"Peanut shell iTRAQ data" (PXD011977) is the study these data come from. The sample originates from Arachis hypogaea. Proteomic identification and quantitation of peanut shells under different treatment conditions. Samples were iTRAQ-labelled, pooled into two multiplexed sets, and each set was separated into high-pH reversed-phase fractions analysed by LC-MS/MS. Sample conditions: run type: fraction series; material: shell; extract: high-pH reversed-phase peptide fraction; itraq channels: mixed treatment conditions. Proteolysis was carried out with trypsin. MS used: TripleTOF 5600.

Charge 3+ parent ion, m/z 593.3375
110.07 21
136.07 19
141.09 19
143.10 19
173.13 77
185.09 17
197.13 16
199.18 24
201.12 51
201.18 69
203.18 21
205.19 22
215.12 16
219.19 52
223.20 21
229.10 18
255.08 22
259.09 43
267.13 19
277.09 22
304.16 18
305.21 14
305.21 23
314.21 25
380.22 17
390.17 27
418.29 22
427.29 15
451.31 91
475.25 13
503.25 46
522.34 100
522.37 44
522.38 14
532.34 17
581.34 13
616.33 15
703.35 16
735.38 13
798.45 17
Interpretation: TVLIM[Oxidation]ELINNVAK[iTRAQ8plex] 0.99
Mods: oxidation on M5 and an iTRAQ 8-plex tag on K13 | Chemical formula: C72[13C]7H140N19[15N]O23S | Monoisotopic mass: 1777.0326 Da | Error: -23.6 ppm | Explained intensity: 40% | Backbone bonds with an ion: 6 of 12 | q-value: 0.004
Fragment assignments: 173.13 a2, 201.12 b2, 305.21 intact tag, 314.21 b3, 390.17 internal-IM[Oxidation]E, 427.29 b4, 451.31 y1, 503.25 internal-LIM[Oxidation]E, 522.34 y2, 703.35 b6